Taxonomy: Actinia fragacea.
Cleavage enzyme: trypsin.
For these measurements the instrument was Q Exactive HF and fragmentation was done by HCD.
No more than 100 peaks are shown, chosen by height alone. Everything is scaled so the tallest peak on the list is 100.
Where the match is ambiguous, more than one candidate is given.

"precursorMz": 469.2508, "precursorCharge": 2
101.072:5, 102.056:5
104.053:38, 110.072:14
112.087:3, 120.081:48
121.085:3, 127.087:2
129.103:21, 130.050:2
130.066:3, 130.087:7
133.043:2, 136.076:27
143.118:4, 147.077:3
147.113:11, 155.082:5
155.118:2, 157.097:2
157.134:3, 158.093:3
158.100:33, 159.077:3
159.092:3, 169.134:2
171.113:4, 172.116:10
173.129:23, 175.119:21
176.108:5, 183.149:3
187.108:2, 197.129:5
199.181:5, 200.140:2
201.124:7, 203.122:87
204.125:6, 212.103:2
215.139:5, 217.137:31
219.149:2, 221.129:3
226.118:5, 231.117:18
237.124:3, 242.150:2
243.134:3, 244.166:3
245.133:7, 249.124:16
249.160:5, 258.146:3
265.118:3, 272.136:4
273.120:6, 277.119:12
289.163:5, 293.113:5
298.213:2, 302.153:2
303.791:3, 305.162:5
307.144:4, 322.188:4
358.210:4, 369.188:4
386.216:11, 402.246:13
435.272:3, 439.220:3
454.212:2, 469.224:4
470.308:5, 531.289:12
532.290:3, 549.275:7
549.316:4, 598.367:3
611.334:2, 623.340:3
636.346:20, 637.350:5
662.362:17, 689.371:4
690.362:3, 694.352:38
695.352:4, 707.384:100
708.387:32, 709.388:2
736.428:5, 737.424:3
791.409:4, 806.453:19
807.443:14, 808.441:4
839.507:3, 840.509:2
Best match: MVASNIFR
Probability: 0.99
Other candidates: -
Modified residues: none | Elemental formula: C41H68N12O11S | Monoisotopic mass: 936.4851 Da | Explained intensity: 47% | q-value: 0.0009 | Precursor neutral mass: 936.487 Da | Stretches of unproven order: none
Identified fragments: imm(M) 104.053, imm(R-NH3) 112.087, imm(F) 120.081, imm(F)+i 121.085, int VA-CO 143.118, y1-NH3 158.093, int AS 159.077, int VA 171.113, y1 175.119, a2 203.122, a2+i 204.125, b2 231.117, int VAS 258.146, int ASN 273.120, b3 302.153, y2-NH3 305.162, y2 322.188, y3 435.272, y4 549.316, y5 636.346, y5+i 637.350, y6-H2O 689.371, y6-NH3 690.362, y6 707.384, y6+i 708.387, y6+2i 709.388, y7 806.453